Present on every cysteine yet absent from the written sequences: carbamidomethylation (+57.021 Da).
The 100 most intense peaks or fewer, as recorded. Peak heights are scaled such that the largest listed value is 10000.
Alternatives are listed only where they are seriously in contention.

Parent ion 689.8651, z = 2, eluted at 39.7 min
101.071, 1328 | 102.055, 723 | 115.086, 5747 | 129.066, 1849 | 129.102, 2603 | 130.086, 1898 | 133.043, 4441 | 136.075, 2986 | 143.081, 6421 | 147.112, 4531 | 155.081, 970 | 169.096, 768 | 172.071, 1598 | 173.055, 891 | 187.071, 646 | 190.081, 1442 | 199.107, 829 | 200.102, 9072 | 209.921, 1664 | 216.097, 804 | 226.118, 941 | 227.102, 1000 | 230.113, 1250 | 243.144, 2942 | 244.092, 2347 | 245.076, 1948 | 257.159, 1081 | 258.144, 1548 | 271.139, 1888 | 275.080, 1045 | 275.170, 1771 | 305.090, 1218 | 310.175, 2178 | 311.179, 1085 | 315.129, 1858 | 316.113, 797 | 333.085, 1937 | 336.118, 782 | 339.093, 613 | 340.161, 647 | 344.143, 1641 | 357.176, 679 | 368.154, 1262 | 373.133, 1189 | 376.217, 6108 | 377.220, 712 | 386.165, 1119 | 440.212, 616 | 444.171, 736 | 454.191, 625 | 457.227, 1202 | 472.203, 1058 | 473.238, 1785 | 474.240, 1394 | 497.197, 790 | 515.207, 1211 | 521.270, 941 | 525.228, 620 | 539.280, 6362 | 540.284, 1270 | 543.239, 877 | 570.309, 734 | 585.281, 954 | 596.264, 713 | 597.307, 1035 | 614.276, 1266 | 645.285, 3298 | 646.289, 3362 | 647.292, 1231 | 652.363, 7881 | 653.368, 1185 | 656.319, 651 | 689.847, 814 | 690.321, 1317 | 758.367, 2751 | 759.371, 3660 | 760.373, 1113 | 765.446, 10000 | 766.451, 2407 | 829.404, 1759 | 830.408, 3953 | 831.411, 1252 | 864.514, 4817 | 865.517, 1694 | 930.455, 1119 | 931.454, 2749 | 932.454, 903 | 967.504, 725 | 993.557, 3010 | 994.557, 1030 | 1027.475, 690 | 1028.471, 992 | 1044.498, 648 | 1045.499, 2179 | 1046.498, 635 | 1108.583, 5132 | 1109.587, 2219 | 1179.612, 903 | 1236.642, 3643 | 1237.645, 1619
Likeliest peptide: no confident match

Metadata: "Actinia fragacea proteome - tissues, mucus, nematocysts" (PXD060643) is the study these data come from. Derived from Actinia fragacea. The sample: extract: SDT buffer protein extract, trypsin digest. Cleaved with trypsin. Spectra from Q Exactive HF.